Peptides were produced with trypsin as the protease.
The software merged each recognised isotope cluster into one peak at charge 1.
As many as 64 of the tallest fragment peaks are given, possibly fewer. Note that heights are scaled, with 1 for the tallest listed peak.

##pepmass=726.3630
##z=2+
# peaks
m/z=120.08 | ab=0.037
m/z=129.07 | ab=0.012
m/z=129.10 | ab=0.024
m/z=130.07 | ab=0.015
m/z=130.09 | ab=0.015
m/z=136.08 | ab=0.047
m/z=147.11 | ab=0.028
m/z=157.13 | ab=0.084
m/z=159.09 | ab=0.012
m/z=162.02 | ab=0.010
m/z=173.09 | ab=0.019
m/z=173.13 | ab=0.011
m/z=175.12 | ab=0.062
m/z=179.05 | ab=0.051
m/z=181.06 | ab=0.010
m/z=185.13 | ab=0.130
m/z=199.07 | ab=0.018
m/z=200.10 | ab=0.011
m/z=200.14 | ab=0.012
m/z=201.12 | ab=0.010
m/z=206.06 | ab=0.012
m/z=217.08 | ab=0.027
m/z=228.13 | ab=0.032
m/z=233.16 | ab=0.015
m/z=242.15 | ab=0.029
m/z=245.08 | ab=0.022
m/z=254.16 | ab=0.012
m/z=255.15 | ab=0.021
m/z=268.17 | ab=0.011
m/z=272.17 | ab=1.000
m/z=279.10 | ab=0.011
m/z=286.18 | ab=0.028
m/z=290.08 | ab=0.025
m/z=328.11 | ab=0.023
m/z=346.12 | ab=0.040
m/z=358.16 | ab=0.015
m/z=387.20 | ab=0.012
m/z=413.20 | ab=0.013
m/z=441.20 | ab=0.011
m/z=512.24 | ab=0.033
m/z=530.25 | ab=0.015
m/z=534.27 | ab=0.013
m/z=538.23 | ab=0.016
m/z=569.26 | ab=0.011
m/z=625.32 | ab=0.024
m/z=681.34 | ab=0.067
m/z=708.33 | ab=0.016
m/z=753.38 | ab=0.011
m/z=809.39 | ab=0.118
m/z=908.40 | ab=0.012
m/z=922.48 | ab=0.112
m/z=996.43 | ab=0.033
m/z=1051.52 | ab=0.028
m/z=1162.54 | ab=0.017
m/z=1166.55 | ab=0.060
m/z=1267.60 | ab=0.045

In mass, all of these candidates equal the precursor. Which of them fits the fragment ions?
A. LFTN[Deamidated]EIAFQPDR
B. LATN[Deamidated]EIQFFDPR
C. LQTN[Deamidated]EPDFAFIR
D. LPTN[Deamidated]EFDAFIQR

B = LATN[Deamidated]EIQFFDPR. Match counts for b and y ions: 2 for A, 13 for B, 2 for C and 1 for D.

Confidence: 99%
Ions assigned:
  120.08 imm(F)
  157.13 a2
  173.09 int. AT
  175.12 y1
  185.13 b2
  199.07 int. TN[Deamidated]-H2O
  217.08 int. TN[Deamidated]
  242.15 int. IQ
  245.08 int. N[Deamidated]E
  254.16 y2-H2O
  255.15 y2-NH3
  268.17 b3-H2O
  272.17 y2
  286.18 b3
  328.11 int. TN[Deamidated]E-H2O
  346.12 int. TN[Deamidated]E
  358.16 int. N[Deamidated]EI
  387.20 y3
  512.24 b5-H2O
  530.25 b5
  534.27 y4
  538.23 int. QFFD
  625.32 b6-H2O
  681.34 y5
  753.38 b7-H2O
  809.39 y6
  922.48 y7
  1051.52 y8
  1162.54 b10-H2O
  1166.55 y9
  1267.60 y10